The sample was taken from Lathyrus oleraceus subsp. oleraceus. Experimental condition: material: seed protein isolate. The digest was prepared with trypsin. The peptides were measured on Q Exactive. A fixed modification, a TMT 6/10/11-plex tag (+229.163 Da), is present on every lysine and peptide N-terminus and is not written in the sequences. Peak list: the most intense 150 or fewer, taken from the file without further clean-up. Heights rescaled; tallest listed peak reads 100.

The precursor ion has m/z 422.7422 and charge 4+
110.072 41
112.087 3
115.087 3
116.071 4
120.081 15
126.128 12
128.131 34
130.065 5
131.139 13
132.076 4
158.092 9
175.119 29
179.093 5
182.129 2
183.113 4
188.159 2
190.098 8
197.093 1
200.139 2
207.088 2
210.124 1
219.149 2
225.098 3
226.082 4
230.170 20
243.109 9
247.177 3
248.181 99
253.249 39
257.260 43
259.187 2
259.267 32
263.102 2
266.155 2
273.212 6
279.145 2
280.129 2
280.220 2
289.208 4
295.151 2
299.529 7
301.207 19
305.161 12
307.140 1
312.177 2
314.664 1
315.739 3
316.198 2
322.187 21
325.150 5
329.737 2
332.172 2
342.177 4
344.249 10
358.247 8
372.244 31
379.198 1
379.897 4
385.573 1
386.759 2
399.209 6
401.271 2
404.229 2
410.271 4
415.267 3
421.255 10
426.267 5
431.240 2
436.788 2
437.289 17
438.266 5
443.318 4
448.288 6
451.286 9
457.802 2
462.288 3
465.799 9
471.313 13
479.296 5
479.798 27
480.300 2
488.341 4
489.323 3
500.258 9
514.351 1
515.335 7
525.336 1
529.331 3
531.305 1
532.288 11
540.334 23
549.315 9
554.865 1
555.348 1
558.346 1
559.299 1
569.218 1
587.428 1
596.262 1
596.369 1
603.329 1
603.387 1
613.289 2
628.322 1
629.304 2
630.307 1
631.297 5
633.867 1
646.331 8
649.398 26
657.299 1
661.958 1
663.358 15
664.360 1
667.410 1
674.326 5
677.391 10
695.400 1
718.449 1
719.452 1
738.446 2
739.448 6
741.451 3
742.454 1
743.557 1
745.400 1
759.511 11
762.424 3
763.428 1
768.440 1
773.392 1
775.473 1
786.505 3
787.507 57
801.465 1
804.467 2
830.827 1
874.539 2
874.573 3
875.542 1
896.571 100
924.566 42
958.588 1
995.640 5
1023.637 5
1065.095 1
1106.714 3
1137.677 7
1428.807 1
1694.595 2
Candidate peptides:
* KAGWGVMTSHR, probability 0.90
PTMs: only the fixed ones | Formula: C69[13C]8H124N20[15N]2O18S | Calculated mass: 1686.9394 Da | Error: +0.2 ppm | Matched intensity: 20% | Bond coverage: 10 of 10 | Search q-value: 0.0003 | Stretches of unproven order: none
Explained peaks:
y1: 175.119
y2: 312.177
y3: 399.209
y4: 500.258
y5: 631.297
b1: 587.428
b2^2: 329.737
b3^2: 358.247
b4^2: 451.286
b5: 958.588
b5^2: 479.798
b6^2: 529.331
y1-17: 158.092
y2-17: 295.151
y5-18: 613.289
immonium H: 110.072
immonium R-17: 112.087
tag ion: 230.170
tag reporter: 126.128
tag reporter: 128.131
tag reporter: 131.139
b5^2 isotope: 480.300